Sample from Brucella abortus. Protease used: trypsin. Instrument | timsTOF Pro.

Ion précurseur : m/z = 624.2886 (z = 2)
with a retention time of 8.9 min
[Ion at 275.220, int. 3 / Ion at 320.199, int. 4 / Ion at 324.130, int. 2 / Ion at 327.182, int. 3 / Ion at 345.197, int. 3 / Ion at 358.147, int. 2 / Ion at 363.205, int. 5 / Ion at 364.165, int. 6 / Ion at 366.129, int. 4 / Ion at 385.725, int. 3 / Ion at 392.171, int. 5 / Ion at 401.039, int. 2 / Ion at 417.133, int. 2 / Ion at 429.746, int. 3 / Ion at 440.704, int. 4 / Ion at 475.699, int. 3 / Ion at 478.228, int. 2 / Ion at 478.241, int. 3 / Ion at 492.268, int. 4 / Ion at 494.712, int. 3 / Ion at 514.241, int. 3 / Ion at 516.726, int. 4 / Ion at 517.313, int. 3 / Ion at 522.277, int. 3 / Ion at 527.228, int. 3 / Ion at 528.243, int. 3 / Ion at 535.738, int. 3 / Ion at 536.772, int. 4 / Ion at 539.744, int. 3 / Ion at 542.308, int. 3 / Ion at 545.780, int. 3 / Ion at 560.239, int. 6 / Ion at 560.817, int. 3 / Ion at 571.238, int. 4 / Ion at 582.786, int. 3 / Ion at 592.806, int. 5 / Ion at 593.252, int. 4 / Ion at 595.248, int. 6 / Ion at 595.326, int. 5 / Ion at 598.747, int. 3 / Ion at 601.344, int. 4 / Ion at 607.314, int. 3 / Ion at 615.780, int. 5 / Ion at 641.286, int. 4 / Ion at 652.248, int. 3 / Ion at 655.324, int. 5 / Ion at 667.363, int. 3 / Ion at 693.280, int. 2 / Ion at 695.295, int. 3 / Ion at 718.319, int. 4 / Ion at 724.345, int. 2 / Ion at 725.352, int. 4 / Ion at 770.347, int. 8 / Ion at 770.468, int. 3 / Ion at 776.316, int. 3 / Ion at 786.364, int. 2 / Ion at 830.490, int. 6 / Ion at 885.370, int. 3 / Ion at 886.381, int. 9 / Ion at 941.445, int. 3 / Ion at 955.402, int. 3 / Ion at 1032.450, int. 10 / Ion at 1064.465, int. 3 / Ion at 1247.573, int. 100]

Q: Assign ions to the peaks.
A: 364.165 -> y3 | 527.228 -> y4 | 655.324 -> y5 | 770.347 -> y6 | 885.370 -> y7 | 1032.450 -> y8 | 516.726 -> y8++ | 363.205 -> b3 | 478.228 -> b4 | 593.252 -> b5 | 941.445 -> b8 | 345.197 -> b3-H2O | 615.780 -> p-NH3++ | 1247.573 -> p

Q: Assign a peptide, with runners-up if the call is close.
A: SKFDN(+0.98)KYGC(+57.02)K
Est. probability: 99%
Runners-up: nothing close